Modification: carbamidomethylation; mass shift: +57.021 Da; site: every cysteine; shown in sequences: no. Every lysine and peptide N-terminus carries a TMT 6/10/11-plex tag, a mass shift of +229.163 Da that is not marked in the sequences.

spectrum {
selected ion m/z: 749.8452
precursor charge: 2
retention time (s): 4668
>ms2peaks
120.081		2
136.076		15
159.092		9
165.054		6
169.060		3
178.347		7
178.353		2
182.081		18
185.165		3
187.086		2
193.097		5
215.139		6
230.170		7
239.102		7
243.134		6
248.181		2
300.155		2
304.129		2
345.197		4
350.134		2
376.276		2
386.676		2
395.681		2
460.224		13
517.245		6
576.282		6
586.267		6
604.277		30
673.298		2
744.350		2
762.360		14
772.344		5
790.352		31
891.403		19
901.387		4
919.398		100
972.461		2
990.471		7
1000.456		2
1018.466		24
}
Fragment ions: 182.081 (y1 +Y), 239.102 (y2 +G), 345.197 (b1 +D), 460.224 (b2 +D), 517.245 (b3 +G), 604.277 (b4 +S), 790.352 (b5 +W), 919.398 (b6 +E), 1018.466 (b7 +V), 350.134 (y3-18), 586.267 (b4-18), 772.344 (b5-18), 901.387 (b6-18), 1000.456 (b7-18), 576.282 (a4), 762.360 (a5), 891.403 (a6), 990.471 (a7), 215.139 (int(IE-28)), 243.134 (int(IE)), 300.155 (int(IEG)), 136.076 (imm. Y), 159.092 (imm. W), 230.170 (cleaved tag)
Call: DDGSWEVIEGY
Chance of being right: 99%
Modified residues: only the fixed ones; Molecular formula: C64[13C]4H96N13[15N]O24; Calculated mass: 1497.6826 Da; Error: -4.5 ppm; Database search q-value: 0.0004; Precursor neutral mass: 1497.676 Da

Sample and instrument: Organisms in this study: Homo sapiens and Mus musculus. Conditions of this sample: material: patient-derived xenograft tumor; clinical group: ER-positive breast cancer; fraction: 04. enzyme=trypsin. Acquisition: HCD on LTQ Orbitrap.